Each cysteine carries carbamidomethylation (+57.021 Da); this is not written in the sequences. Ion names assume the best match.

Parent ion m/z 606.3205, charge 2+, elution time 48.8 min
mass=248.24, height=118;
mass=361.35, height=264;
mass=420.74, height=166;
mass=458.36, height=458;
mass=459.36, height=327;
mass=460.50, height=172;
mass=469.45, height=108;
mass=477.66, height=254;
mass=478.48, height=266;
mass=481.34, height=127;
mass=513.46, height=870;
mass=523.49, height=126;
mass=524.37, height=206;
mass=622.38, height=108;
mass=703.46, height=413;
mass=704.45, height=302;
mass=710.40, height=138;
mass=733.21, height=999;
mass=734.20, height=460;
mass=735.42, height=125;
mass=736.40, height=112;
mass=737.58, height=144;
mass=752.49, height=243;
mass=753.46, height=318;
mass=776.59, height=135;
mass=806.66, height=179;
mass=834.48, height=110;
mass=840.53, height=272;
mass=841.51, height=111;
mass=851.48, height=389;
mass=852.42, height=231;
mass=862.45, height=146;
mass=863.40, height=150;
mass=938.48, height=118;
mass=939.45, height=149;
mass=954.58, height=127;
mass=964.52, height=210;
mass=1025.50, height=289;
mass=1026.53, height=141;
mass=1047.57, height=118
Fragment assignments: y2+ at 248.24 | y3+ at 361.35 | y7++ at 420.74 | y4-H2O+ at 458.36 | a5+ at 481.34 | y9++ at 513.46 | b6+ at 622.38 | y6+ at 703.46 | b8-NH3+ at 834.48 | y7+ at 840.53 | y7+ iso1 at 841.51 | b8+ at 851.48 | b8+ iso1 at 852.42 | y8+ at 954.58 | b9+ at 964.52 | y9+ at 1025.50 | y9+ iso1 at 1026.53 | b10-H2O+ at 1047.57
First choice: SVANHLNDITK
Match probability: 0.99
Modified residues: none | Elemental formula: C51H86N16O18 | From protein: DNA alkylation repair protein (B9G79_12110, A0A1Z3N9X6) | Species: Bdellovibrio bacteriovorus | Precursor neutral mass: 1210.626 Da

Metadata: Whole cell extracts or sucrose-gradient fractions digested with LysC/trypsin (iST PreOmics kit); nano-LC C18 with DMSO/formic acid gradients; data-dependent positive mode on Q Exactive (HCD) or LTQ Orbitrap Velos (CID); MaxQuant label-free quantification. Recorded for this sample: organism: Bdellovibrio bacteriovorus; material: cells; extract: sucrose gradient top fraction (soluble cytosolic proteins); method: LTQ Orbitrap Velos, CID, 120 min stepped gradient. Cleavage enzyme: trypsin. Fragmentation type: CID. Fragment masses are of low resolution, good to about 0.5 m/z.